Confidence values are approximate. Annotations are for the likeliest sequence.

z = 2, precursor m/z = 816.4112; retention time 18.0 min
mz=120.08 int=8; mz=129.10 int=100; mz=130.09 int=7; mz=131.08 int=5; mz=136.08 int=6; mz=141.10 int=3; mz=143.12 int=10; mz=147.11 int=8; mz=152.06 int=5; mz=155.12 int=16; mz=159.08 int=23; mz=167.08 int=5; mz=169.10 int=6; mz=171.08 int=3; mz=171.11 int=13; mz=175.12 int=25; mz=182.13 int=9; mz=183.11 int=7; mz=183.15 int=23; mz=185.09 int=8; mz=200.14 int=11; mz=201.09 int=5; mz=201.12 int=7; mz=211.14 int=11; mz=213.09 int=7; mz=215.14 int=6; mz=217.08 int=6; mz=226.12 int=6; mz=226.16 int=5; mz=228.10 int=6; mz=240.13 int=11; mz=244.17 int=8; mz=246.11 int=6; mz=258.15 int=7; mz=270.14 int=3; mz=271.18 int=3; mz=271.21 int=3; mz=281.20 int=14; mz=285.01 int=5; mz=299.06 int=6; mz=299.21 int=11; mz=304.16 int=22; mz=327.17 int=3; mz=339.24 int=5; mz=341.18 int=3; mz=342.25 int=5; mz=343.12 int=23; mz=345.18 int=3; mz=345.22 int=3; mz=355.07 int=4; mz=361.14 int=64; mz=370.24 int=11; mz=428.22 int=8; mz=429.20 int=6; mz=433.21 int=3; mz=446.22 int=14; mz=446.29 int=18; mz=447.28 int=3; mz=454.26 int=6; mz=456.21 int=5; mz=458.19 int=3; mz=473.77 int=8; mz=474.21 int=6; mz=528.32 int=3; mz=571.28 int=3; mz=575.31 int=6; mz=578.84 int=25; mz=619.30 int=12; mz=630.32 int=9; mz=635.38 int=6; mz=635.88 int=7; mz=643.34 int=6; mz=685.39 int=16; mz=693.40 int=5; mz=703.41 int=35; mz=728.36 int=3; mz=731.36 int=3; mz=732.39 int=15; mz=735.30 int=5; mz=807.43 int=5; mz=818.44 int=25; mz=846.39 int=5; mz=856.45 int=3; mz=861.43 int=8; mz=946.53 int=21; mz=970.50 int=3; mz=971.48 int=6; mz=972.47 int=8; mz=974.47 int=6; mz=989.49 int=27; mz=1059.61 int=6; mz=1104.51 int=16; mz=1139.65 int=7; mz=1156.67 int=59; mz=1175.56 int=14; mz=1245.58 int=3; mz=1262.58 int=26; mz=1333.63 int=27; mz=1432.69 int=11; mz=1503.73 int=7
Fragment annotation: 175.12 y1; 304.16 y2; 433.21 y3; 619.30 y5; 732.39 y6; 861.43 y7; 989.49 y8; 1104.51 y9; 1175.56 y10; 1262.58 y11; 1333.63 y12; 1432.69 y13; 1503.73 y14; 200.14 b2; 299.21 b3; 370.24 b4; 528.32 b6; 643.34 b7; 971.48 y8-H2O; 972.47 y8-NH3; 182.13 b2-H2O; 183.11 b2-NH3; 281.20 b3-H2O; 271.21 a3; 342.25 a4; 240.13 VAS-H2O internal; 258.15 VAS internal
Possible peptides:
1. KAVASADQELSVEER	90%
Modified residues: none | Formula: C67H114N20O27 | Calculated mass: 1630.8162 Da | Mass error: -5.1 ppm | Matched intensity: 29% | Cleavages seen: 13 of 14 | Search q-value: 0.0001 | Measured neutral mass: 1630.808 Da | Peptide ends: one end was not made by the enzyme

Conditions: Experimental condition: organism: Alternaria alternata; material: resting conidia. The peptides come from proteins digested with trypsin. Which instrument? Q Exactive.